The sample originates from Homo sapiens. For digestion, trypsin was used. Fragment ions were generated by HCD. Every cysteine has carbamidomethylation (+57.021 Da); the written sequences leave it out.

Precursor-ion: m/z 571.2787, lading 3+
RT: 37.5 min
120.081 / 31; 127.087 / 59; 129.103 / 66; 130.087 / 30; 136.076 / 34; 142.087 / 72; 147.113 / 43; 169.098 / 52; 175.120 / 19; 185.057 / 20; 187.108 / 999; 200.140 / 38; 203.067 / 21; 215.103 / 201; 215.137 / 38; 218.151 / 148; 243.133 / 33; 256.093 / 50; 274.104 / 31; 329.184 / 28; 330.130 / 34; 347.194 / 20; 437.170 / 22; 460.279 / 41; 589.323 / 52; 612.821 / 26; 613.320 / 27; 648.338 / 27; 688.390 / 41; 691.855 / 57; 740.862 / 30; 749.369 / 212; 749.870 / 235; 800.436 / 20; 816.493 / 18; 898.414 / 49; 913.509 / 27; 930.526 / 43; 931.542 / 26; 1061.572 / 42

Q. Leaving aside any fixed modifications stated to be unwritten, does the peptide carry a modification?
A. Yes. To be listed: deamidation on Q13.

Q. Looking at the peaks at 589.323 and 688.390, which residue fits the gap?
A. A gap of 99.067 fits valine (V), residue mass 99.068.

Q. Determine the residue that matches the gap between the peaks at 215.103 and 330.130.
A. The separation is 115.027, consistent with aspartate (D) at residue mass 115.027.

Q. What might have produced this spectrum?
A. DVDSAYMNKVELQ(deam)AK (firm, 99%)

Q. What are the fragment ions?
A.
y1-18 129.103
y1-17 130.087
Imm-Y 136.076
y1 147.113
internal-DS-18 185.057
a2 187.108
y2-18 200.140
internal-DS 203.067
b2 215.103
y2 218.151
internal-EL 243.133
internal-DSA-18 256.093
internal-DSA 274.104
y3-18 329.184
b3 330.130
y3 347.194
internal-DSAY 437.170
y4 460.279
y5 589.323
y10^2 612.821
y10^2 isotope 613.320
y11^2 648.338
y6 688.390
y12^2 691.855
y13-17^2 740.862
y13^2 749.369
y13^2 isotope 749.870
y7 816.493
y8-17 913.509
y8 930.526
y9 1061.572

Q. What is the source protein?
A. Keratin, type II cytoskeletal 3 (KRT3, P12035), residues 310 to 324.

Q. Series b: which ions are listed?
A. b2 and b3.

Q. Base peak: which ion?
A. At m/z 187.108 the ion is a2, which denotes the first 2 residues (DV), charge 1+, minus CO.